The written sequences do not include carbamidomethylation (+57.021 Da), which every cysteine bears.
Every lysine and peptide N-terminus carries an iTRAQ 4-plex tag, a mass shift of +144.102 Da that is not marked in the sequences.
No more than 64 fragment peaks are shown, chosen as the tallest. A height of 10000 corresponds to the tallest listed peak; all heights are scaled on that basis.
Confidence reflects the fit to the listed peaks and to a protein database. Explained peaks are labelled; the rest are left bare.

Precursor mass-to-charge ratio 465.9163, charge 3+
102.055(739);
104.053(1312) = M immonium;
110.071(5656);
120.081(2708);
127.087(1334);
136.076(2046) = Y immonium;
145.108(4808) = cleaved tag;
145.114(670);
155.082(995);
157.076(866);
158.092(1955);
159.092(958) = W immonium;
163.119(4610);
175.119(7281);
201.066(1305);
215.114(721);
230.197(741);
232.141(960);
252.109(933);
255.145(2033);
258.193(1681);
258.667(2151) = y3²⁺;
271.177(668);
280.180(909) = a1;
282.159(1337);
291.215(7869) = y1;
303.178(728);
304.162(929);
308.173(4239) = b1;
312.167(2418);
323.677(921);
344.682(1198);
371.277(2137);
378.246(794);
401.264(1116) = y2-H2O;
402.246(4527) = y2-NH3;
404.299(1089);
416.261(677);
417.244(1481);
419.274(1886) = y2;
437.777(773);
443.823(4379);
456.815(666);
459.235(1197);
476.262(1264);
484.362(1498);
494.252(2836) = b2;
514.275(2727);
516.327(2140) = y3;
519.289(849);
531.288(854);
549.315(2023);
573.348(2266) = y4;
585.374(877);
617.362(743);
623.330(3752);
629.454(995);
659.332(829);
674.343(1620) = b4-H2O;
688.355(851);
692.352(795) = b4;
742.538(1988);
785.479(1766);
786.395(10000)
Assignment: YWPTMGPQK
Reliability: almost certain, 99%
Modified residues: only the fixed ones
Calculated monoisotopic mass: 1394.7260 Da
Mass error: +0.7 ppm
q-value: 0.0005
Source protein: Beta-galactosidase (Glb1, P23780)
Protein's organism: Mus musculus
Observed mass: 1394.727 Da
Order not shown by the fragments: P3-T4

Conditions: Species sampled: Mus musculus. Enzymatic digestion was performed using trypsin. Instrument of acquisition: Q Exactive.